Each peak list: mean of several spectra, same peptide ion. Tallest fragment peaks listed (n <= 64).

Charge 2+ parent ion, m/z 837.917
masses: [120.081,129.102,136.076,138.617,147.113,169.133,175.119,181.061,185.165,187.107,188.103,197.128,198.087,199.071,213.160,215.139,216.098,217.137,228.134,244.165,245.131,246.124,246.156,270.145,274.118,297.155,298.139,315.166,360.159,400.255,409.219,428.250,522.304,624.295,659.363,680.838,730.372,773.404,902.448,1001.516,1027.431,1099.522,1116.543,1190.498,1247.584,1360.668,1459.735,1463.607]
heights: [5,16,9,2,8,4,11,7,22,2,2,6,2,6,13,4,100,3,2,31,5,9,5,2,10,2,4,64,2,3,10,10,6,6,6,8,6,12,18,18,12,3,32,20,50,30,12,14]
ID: SQVIMDVENHLYAR
Estimated probability: 99%
Mods: none; Chemical formula: C72H115N21O23S; Calculated monoisotopic mass: 1673.8195 Da; Cleavages seen: 10 of 13; Taxon: Escherichia coli; Order not fixed by the main ion series: S1-Q2, V7-N9
Identified fragments: 136.076 [Y immonium], 175.119 [y(1)], 185.165 [internal VI-CO], 188.103 [a(2)], 198.087 [b(2)-H2O], 199.071 [b(2)-NH3], 213.160 [internal VI], 216.098 [b(2)], 217.137 [internal IM-CO], 228.134 [internal QV], 245.131 [internal IM], 246.156 [y(2)], 297.155 [b(3)-H2O], 298.139 [b(3)-NH3], 315.166 [b(3)], 360.159 [internal IMD], 400.255 [a(4)], 409.219 [y(3)], 428.250 [b(4)], 522.304 [y(4)], 624.295 [y(10)++], 659.363 [y(5)], 680.838 [y(11)++], 730.372 [y(12)++], 1001.516 [y(8)], 1099.522 [y(9)-NH3], 1116.543 [y(9)], 1247.584 [y(10)], 1360.668 [y(11)], 1459.735 [y(12)]

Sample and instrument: Sample: Escherichia coli. Note that fragmentation was by HCD.